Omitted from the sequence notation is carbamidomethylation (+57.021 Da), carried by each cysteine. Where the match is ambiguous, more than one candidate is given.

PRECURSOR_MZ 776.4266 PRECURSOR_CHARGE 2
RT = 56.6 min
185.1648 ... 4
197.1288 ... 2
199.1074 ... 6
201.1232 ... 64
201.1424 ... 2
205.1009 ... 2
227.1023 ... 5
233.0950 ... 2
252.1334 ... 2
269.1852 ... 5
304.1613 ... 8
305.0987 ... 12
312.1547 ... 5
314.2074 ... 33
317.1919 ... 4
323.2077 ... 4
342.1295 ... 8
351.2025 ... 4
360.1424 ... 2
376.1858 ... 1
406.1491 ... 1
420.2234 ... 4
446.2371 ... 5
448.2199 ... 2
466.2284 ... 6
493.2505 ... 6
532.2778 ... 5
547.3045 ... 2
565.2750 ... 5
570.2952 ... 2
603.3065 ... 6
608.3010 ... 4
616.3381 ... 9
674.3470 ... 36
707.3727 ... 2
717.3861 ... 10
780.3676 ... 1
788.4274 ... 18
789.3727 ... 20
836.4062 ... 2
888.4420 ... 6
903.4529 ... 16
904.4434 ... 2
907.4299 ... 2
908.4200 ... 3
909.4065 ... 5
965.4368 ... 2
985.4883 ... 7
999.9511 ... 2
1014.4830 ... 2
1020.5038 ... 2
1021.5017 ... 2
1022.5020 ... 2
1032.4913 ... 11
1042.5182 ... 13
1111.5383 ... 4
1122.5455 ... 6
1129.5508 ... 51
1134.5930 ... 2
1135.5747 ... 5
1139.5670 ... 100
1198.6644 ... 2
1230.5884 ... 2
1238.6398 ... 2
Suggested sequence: SLLVPGPVDAAVEER
How sure: 99%
Modifications: none
Theoretical neutral mass: 1550.8304 Da
Explained intensity: 58%
Bonds covered: 11 of 14
Source protein: Uncharacterized protein (LMXM_29_2390, E9B112)
Residues: 292-306
Precursor neutral mass: 1550.839 Da
Order not fixed by the main ion series: S1-L2, V12-E13, E14-R15
Marked peaks:
- y2, 304.1613
- y4, 532.2778
- y5, 603.3065
- y6, 674.3470
- y7, 789.3727
- y8, 888.4420
- y9, 985.4883
- y9^2+, 493.2505
- y10, 1042.5182
- y11, 1139.5670
- y12, 1238.6398
- b2, 201.1232
- b3, 314.2074
- y11-NH3, 1122.5455
- int VP, 197.1288
- int PGP, 252.1334
- int PVD, 312.1547
- int VPGP, 351.2025
- int PGPVD, 466.2284

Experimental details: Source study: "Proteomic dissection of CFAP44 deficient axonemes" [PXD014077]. Sample from Leishmania mexicana MHOM/GT/2001/U1103. Conditions of this sample: strain: MHOM/GT/2001/U1103 Cas9 T7; material: flagellar skeletons (axonemes) of promastigotes; genotype: parental (Cas9 T7); extract: detergent- and salt-insoluble flagellar skeleton fraction. The digest was prepared with trypsin. MS2 spectra: HCD, acquired on Q Exactive.